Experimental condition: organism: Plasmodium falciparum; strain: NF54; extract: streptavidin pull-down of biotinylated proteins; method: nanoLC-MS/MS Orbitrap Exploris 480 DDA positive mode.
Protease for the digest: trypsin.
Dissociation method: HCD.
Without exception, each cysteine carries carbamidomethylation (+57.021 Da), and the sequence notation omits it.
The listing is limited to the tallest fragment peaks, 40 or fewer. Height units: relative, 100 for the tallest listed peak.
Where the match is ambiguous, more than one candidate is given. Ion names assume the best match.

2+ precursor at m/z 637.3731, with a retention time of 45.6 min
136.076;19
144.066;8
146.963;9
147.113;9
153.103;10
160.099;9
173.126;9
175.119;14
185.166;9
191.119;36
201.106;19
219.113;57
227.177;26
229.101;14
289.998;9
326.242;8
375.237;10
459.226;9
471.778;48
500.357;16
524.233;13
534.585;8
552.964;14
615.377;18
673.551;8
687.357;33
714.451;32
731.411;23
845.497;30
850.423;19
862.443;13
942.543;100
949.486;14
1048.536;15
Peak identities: y1 175.119, y4 500.357, y5 615.377, y6 714.451, y7 845.497, y8 942.543, y8++ 471.778, b2 219.113, b2-H2O 201.106, a2 191.119, PM internal 229.101, IVL internal 326.242, MVDI internal 459.226
Proposed peptide: FALPMVDIVLR (confidence 99%)
PTMs: none
Formula: C60H100N14O14S
Monoisotopic mass: 1272.7264 Da
Backbone bonds with an ion: 7 of 10
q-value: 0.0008
Precursor neutral mass: 1272.732 Da
Order not shown by the fragments: F1-A2, I8-L10